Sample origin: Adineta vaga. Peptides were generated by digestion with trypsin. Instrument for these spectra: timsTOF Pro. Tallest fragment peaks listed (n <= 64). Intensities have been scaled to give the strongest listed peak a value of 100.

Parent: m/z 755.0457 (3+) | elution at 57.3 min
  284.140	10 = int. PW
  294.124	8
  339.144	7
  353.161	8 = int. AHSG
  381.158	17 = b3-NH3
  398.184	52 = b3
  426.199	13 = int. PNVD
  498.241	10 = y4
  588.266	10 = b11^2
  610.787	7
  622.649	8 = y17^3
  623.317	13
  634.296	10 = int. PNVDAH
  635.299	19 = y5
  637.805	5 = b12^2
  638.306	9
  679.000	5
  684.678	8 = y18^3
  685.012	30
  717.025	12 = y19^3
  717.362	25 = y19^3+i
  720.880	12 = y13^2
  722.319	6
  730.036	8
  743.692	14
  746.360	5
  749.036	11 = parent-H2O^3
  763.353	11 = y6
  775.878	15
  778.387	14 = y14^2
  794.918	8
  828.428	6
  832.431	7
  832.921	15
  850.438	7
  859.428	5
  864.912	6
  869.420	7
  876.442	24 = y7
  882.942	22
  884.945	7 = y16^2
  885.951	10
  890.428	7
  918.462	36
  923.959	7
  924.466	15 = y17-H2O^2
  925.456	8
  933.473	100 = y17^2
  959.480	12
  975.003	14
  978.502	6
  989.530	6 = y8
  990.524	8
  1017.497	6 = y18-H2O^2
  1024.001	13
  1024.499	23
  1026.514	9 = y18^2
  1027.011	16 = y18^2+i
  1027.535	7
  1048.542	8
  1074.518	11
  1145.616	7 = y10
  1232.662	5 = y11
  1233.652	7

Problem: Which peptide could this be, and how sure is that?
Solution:
- NPWPNVDAHSGVLLQHYGMK | 99%